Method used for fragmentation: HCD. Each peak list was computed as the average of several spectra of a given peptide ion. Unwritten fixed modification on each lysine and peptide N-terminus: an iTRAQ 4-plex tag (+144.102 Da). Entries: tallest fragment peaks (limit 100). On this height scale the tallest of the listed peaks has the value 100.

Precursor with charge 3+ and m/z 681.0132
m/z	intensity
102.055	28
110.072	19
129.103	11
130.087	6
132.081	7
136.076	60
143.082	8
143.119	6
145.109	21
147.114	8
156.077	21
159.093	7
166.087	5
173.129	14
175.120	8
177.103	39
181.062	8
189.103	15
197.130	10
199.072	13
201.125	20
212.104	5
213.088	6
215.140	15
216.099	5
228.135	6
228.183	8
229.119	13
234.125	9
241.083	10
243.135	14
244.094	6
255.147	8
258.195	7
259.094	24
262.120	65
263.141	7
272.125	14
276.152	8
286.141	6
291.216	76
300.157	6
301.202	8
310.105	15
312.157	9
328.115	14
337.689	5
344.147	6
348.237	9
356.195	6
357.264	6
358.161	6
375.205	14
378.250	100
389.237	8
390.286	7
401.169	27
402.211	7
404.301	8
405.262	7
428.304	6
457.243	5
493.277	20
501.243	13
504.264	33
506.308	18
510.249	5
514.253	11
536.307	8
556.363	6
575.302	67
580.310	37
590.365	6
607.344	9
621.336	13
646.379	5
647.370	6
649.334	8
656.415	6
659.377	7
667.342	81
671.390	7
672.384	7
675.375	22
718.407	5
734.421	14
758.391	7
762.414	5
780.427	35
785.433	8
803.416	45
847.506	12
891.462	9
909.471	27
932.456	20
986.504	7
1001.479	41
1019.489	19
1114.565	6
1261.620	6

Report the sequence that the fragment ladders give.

For the precursor at m/z 681.0132 in charge state 3+, the neutral mass is 2040.018 Da.

y series, C-terminal residue first, counted from water plus a proton (19.018):
y1 291.216: +272.198 = K(+144.10)
y2 378.250: +87.034 = S
y3 493.277: +115.027 = D
y4 580.310: +87.033 = S
y5 667.342: +87.032 = S
y6 780.427: +113.085 = L/I
y7 909.471: +129.044 = E
From the last y ion to the intact peptide (MH+): 1131.55 = an unread stretch

b series | from N-terminus | start H+ (1.007):
b1 276.152: +275.145 = M with the terminal +144.10
b2 389.237: +113.085 = L/I
b3 504.264: +115.027 = D
b4 575.302: +71.038 = A
b6 803.416: +228.114 = a mass that would fit D + L/I, or E + V
b7 932.456: +129.040 = E
b8 1019.489: +87.033 = S
b10 1261.620: +242.131 = a mass that would fit E + L/I

Given the precursor mass, the b ion at 1019.489 and the y ion at 909.471 break bonds that are 113.07 apart: L/I

What the steps support is MLDA<gap 228.114>ESLELSSDSK; they leave the rest open. Leu and Ile weigh the same, so both are written L.

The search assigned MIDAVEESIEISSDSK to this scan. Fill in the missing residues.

VE weighs 228.111, for the gap of 228.114.
Whole peptide: calculated 2040.018 Da, measured 2040.018.

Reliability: 0.99
Assigned peaks: imm(E) 102.055, whole tag 145.109, int SI-CO 173.129, int SI 201.125, int IE-CO 215.140, int ID 229.119, int EE-H2O 241.083, int IE 243.135, int EE 259.094, b1 276.152, int DAV 286.141, y1 291.216, int IDA 300.157, int VEE 358.161, y2 378.250, b2 389.237, y3 493.277, b3 504.264, b4 575.302, y4 580.310, y5-H2O 649.334, y5 667.342, y6-H2O 762.414, y6 780.427, b6 803.416, y7-H2O 891.462, y7 909.471, b7 932.456, b8-H2O 1001.479, b8 1019.489, b9-H2O 1114.565, b10 1261.620